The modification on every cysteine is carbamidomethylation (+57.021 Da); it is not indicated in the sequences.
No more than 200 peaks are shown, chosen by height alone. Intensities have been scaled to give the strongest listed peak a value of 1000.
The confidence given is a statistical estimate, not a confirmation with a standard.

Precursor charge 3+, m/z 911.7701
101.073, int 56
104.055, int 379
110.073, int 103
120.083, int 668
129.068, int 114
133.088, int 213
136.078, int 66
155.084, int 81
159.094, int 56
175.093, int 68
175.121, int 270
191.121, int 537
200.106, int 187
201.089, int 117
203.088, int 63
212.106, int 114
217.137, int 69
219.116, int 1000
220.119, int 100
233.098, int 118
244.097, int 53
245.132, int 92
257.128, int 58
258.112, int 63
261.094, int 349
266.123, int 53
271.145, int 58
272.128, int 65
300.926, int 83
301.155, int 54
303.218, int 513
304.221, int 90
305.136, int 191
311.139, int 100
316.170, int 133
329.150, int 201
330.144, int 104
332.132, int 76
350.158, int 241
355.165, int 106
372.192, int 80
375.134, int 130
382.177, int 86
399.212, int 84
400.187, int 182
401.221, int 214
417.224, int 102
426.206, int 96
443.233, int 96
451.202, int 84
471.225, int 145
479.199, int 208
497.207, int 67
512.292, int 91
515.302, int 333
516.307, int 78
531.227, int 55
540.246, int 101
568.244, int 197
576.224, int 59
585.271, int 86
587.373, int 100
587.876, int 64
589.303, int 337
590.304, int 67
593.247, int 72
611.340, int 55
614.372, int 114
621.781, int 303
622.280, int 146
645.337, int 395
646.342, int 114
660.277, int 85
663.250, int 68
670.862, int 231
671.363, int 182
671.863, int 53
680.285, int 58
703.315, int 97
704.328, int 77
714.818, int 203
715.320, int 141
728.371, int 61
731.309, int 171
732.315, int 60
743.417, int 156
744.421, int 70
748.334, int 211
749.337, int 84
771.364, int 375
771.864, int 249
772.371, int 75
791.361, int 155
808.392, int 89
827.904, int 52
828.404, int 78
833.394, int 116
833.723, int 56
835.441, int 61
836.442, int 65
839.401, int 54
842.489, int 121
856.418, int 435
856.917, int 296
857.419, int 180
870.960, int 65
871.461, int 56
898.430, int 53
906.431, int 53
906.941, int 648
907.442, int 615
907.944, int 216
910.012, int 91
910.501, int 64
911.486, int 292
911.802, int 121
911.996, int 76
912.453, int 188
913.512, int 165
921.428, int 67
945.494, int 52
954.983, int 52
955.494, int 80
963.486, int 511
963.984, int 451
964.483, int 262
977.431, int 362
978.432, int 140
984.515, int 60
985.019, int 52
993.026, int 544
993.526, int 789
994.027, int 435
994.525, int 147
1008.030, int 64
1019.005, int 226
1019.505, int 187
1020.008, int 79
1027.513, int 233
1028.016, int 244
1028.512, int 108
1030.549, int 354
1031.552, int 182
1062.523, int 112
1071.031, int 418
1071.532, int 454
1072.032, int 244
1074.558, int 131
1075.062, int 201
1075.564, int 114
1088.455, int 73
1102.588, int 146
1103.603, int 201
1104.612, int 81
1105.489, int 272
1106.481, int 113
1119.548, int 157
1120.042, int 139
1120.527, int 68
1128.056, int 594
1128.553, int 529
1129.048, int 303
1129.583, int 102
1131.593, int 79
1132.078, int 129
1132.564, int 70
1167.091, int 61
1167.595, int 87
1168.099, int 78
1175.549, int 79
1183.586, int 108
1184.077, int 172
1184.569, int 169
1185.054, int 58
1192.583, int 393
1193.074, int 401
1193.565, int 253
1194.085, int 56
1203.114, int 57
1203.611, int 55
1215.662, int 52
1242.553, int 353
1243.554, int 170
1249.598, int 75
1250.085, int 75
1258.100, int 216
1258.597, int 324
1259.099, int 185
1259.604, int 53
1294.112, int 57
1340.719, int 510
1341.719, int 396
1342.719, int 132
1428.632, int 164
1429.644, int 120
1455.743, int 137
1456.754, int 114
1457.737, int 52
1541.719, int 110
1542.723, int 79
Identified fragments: y1 at 175.121, y3 at 401.221, y5 at 589.303, y6 at 704.328, y7 at 791.361, y9 at 977.431, y10 at 1105.489, y11 at 1242.553, y11 2+ at 621.781, y12 at 1428.632, y12 2+ at 714.818, y13 at 1541.719, y13 2+ at 771.364, y14 2+ at 827.904, y15 2+ at 856.418, y16 2+ at 906.941, y17 2+ at 963.486, y18 2+ at 1027.513, y19 2+ at 1071.031, y20 2+ at 1128.056, y22 2+ at 1258.100, b2 at 219.116, b3 at 350.158, b4 at 479.199, b5 at 593.247, b6 at 680.285, b8 at 921.428, b11 at 1192.583, y10-NH3 at 1088.455, y18-NH3 2+ at 1019.005, y19-NH3 2+ at 1062.523, y20-NH3 2+ at 1119.548, b5-NH3 at 576.224, b6-NH3 at 663.250, b11-NH3 at 1175.549, a2 at 191.121, int AM-CO at 175.093, int AM at 203.088, int ME-CO at 233.098, int EN at 244.097, int ME at 261.094, int NSQ at 330.144, int AME at 332.132, int NSQL at 443.233, immonium Q at 101.073, immonium M at 104.055, immonium H at 110.073, immonium F at 120.083, immonium W at 159.094, b2 13C at 220.119, y5 13C at 590.304, y11 2+ 13C at 622.280, y12 2+ 13C at 715.320, y13 2+ 13C at 771.864, y13 2+ 13C2 at 772.371, y14 2+ 13C at 828.404, y15 2+ 13C at 856.917, y15 2+ 13C2 at 857.419, y16 2+ 13C at 907.442, y16 2+ 13C2 at 907.944, y17 2+ 13C at 963.984, y17 2+ 13C2 at 964.483, y9 13C at 978.432, y18-NH3 2+ 13C at 1019.505, y18-NH3 2+ 13C2 at 1020.008, y18 2+ 13C at 1028.016, y18 2+ 13C2 at 1028.512, y19 2+ 13C at 1071.532, y19 2+ 13C2 at 1072.032, y20-NH3 2+ 13C at 1120.042, y20 2+ 13C at 1128.553, y20 2+ 13C2 at 1129.048, y11 13C at 1243.554, y22 2+ 13C at 1258.597, y22 2+ 13C2 at 1259.099, y22 2+ 13C3 at 1259.604, y12 13C at 1429.644, y13 13C at 1542.723
Peptide: FAMENSQLTGILWHQGESDSTPER
Probability: 0.99
Modifications: none | Elemental formula: C117H177N33O41S | Matched intensity: 53% | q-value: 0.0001 | Measured neutral mass: 2732.288 Da

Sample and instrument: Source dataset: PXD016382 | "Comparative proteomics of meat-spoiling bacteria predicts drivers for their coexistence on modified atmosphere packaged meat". Recorded for this sample: material: bacterial cells; medium: meat simulation medium; time: exponential growth phase. The proteins were cleaved with trypsin. Instrument = Q Exactive HF-X; fragmentation = HCD.